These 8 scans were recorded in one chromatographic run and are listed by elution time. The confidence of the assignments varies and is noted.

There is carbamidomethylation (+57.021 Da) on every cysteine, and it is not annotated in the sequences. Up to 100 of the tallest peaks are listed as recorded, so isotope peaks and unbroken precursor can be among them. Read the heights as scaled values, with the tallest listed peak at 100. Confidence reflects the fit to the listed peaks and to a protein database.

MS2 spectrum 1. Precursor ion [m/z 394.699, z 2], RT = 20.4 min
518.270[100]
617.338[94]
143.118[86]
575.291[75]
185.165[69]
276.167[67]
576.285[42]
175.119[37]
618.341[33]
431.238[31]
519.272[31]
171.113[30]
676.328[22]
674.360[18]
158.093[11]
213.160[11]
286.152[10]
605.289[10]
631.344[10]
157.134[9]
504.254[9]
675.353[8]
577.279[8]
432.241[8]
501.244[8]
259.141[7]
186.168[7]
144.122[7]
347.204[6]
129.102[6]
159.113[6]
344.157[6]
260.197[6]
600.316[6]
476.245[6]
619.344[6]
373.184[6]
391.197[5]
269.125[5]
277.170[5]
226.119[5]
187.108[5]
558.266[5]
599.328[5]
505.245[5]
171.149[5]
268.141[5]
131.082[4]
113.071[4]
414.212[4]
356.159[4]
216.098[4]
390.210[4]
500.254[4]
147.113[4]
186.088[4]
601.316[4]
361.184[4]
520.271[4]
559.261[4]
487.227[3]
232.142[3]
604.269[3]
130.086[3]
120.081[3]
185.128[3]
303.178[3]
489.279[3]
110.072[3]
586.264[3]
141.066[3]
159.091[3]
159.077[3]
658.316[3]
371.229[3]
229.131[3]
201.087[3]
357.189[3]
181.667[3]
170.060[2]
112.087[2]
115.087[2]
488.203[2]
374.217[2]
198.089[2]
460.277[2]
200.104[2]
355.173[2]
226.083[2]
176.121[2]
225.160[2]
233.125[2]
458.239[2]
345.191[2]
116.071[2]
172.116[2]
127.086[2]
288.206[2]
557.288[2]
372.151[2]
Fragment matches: 175.12 [y1]; 232.14 [y2]; 303.18 [y3]; 390.21 [y4]; 505.25 [y5]; 675.35 [y7]; 158.09 [y1-NH3]; 286.15 [y3-NH3]; 373.18 [y4-NH3]; 487.23 [y5-H2O]; 488.20 [y5-NH3]; 600.32 [y6-H2O]; 658.32 [y7-NH3]; 112.09 [imm R-NH3]; 176.12 [y1 iso1]; 601.32 [y6-H2O iso1]
Leading candidate: [+42.0106]-AGLDSAGR (prob. 90%)
Measured neutral mass: 787.383 Da
Likely co-fragmented peptide: IAEETAR (2+), giving 185.13 [b2]; 347.20 [y3]; 476.25 [y4]; 605.29 [y5]; 676.33 [y6]

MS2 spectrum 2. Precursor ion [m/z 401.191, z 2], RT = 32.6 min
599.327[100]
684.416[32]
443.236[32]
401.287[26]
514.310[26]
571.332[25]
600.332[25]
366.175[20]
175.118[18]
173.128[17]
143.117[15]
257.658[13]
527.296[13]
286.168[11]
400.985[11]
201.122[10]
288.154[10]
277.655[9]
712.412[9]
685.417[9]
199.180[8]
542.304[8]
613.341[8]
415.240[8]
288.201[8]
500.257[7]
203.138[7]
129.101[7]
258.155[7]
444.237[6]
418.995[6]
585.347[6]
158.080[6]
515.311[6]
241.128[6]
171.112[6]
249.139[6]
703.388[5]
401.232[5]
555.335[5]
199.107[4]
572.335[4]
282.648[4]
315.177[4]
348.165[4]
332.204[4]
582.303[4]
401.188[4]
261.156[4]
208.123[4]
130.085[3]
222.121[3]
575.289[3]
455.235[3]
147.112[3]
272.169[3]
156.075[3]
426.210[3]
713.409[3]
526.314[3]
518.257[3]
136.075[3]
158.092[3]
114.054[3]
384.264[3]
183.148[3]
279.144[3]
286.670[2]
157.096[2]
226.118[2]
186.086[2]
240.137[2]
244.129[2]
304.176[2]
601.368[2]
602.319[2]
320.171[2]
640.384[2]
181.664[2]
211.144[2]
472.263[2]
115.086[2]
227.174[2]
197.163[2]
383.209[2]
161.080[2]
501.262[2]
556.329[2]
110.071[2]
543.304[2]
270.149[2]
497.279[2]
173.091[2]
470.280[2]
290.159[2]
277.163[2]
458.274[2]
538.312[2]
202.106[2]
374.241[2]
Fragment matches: 175.12 [y1]; 288.20 [y2]; 518.26 [y4]; 158.09 [y1-NH3]; 401.19 [precursor²⁺]
Leading candidate: EGPDDLR (prob. 25%)
Measured neutral mass: 800.367 Da

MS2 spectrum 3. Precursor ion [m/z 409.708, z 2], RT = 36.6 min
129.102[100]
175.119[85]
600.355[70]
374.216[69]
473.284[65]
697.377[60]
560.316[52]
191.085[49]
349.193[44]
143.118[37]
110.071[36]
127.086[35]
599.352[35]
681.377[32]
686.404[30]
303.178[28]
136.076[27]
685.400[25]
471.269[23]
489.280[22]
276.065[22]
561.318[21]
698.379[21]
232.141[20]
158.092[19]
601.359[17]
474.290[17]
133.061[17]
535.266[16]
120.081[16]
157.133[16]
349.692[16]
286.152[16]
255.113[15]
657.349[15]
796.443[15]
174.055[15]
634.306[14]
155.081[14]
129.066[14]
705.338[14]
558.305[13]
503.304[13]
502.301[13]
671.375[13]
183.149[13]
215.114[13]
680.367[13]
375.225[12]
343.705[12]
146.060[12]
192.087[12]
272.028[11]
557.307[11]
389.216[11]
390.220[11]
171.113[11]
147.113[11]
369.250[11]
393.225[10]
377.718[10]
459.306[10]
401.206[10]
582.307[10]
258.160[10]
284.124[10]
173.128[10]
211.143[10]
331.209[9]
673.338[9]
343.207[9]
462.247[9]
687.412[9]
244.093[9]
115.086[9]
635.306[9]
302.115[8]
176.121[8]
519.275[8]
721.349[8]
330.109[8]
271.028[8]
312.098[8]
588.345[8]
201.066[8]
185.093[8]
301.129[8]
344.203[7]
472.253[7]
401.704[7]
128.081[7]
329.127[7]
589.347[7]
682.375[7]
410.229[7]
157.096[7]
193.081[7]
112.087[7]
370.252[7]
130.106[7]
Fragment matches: none
Leading candidate: no reliable match
Measured neutral mass: 817.401 Da

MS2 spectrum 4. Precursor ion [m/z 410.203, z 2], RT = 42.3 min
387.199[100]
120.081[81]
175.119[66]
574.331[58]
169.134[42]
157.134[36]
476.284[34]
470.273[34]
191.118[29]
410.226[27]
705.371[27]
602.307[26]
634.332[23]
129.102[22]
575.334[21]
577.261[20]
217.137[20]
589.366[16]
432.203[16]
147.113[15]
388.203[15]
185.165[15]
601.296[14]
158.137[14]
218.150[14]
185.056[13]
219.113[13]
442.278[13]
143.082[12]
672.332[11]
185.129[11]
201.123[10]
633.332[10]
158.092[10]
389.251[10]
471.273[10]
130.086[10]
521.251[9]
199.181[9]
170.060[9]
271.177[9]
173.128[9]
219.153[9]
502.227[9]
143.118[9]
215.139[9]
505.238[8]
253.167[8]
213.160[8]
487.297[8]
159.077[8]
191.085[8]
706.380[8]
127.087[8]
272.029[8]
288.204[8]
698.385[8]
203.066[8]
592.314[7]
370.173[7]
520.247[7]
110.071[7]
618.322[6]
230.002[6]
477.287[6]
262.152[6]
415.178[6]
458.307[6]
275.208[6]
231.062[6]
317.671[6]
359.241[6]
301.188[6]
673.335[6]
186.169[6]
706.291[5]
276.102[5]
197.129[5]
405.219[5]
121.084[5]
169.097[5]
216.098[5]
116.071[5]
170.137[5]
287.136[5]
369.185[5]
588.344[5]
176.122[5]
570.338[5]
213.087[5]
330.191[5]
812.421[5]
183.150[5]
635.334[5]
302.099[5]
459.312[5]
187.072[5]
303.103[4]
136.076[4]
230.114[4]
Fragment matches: 175.12 [y1]; 387.20 [y3]; 502.23 [y4]; 601.30 [y5]; 672.33 [y6]; 219.11 [b2]; 158.09 [y1-NH3]; 369.19 [y3-H2O]; 370.17 [y3-NH3]; 191.12 [a2]; 120.08 [imm F]; 121.08 [imm F iso1]; 176.12 [y1 iso1]; 388.20 [y3 iso1]; 673.34 [y6 iso1]
Leading candidate: FAVDPDR (prob. 90%)
Measured neutral mass: 818.391 Da

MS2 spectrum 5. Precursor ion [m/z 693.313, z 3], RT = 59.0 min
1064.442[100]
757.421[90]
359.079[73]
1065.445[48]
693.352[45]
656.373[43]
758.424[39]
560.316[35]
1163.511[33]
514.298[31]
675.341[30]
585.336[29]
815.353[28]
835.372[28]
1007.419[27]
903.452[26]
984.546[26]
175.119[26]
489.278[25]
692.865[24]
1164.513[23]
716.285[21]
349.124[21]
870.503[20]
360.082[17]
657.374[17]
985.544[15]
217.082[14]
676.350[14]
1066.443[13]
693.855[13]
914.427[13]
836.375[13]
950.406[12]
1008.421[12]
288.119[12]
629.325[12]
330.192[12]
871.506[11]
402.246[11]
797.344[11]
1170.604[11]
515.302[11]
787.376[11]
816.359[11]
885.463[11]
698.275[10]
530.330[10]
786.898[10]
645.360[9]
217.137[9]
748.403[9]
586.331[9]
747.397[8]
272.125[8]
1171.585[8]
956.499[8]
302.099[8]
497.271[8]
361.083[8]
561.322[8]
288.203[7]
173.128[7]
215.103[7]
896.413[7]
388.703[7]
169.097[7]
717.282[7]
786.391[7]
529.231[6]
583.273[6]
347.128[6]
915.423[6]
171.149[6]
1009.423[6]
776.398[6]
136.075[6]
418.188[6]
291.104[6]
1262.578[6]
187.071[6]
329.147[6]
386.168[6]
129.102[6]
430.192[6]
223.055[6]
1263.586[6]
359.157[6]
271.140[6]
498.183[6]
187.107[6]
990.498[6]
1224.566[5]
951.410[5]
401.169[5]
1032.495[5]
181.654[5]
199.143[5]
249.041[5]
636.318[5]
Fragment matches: none
Leading candidate: no peptide assigned
Measured neutral mass: 2076.917 Da
A peptide near this m/z would explain some peaks: TDAAADGGGVVVGGDCDASNLR (3+), giving 175.12 [y1]; 217.08 [b2]; 288.12 [b3]; 288.20 [y2]; 359.16 [b4]; 402.25 [y3]; 430.19 [b5]; 489.28 [y4]; 560.32 [y5]; 675.34 [y6]; 716.29 [b9]; 815.35 [b10]; 835.37 [y7]; 914.43 [b11]; 950.41 [y8]; 1007.42 [y9]; 1064.44 [y10]; 1163.51 [y11]; 1262.58 [y12]

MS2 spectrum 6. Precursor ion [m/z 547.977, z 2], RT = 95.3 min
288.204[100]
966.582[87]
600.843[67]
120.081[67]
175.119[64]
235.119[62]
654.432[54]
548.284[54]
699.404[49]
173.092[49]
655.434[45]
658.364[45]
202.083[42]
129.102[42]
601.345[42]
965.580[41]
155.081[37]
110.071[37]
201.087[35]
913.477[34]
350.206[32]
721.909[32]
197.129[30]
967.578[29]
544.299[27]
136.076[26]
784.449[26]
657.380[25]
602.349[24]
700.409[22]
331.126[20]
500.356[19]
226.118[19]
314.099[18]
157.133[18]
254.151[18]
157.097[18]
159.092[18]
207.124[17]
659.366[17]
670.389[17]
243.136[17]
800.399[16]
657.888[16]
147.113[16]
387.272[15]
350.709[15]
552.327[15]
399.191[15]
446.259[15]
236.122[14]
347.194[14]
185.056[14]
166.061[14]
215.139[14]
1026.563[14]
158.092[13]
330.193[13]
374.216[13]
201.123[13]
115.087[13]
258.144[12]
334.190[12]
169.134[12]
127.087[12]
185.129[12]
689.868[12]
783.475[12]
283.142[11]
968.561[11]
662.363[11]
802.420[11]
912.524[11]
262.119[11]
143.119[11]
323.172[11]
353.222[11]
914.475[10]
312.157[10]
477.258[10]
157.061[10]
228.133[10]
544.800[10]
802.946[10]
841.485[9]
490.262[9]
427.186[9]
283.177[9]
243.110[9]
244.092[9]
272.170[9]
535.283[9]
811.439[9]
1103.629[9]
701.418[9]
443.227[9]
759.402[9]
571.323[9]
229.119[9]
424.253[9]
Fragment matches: none
Leading candidate: unidentified
Measured neutral mass: 1093.939 Da

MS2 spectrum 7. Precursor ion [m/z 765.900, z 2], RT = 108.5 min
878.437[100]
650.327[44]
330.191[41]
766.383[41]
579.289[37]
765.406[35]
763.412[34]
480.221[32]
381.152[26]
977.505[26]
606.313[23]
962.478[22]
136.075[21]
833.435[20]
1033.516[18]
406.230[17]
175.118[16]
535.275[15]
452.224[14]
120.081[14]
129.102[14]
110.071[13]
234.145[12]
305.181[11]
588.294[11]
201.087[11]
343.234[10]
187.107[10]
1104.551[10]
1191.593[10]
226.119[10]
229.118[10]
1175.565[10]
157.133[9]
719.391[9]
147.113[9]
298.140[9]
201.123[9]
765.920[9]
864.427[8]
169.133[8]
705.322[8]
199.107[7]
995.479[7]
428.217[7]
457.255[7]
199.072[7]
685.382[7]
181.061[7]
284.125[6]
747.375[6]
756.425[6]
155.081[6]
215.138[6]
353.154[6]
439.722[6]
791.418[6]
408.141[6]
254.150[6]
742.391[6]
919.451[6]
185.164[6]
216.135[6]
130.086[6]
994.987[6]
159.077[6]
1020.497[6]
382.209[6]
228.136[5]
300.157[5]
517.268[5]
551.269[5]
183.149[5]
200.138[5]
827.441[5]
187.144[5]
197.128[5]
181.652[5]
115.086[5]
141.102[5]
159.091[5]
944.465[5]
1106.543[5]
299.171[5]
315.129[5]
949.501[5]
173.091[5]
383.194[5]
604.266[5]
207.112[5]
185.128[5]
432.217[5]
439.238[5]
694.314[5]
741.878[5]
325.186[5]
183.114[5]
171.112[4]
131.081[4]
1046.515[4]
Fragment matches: 175.12 [y1]; 171.11 [b2]; 228.14 [b3]; 299.17 [b4]; 428.22 [b5]; 962.48 [b10]; 944.47 [b10-H2O]; 1046.52 [b11-NH3]; 200.14 [a3]; 110.07 [imm H]
Leading candidate: GLGAEPGHRSTHRR (prob. 45%)
Measured neutral mass: 1529.785 Da
Likely co-fragmented peptide: DGAHVVAIDVESAAENLAETASK (3+), giving 147.11 [y1]; 234.15 [y2]; 305.18 [y3]; 381.15 [b4]; 406.23 [y4]; 480.22 [b5]; 535.28 [y5]; 579.29 [b6]; 650.33 [b7]; 719.39 [y7]; 763.41 [b8]; 833.44 [y8]; 878.44 [b9]; 977.51 [b10]; 1033.52 [y10]; 1104.55 [y11]; 1106.54 [b11]

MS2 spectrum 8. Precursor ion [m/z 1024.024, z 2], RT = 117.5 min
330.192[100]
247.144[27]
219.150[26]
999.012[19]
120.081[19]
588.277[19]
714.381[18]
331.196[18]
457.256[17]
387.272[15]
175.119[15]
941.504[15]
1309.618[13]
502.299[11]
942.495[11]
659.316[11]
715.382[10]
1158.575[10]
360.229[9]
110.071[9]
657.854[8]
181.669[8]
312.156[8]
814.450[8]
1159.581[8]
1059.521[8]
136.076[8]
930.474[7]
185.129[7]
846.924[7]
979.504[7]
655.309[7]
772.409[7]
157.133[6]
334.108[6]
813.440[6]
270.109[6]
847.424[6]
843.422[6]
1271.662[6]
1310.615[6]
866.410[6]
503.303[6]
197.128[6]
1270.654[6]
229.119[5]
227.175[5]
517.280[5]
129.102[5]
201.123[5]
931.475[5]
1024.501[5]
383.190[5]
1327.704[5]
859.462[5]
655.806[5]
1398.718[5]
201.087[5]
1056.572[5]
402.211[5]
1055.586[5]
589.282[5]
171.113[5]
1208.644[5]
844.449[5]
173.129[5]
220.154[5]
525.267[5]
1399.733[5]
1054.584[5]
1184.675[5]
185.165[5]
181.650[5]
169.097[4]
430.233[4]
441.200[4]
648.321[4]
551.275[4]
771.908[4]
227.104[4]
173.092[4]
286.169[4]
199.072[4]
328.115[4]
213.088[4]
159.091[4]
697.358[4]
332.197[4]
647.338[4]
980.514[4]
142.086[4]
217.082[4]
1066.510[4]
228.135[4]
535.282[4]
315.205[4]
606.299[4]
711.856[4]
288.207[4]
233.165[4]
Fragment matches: none
Leading candidate: unassigned
Measured neutral mass: 2046.033 Da

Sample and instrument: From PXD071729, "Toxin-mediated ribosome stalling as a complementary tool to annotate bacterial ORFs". The sample was obtained from Mycobacterium tuberculosis H37Rv. The study uses induction of the ribosome-stalling toxin VapC4 in Mycobacterium tuberculosis to find newly synthesized proteins and help annotate open reading frames. A vapC4 expression plasmid was induced (or not) with anhydrotetracycline in a parental strain and a vapBC4 deletion strain, and nascent proteins were labelled and enriched. Digestion was done with trypsin. Instrument used: Orbitrap Eclipse.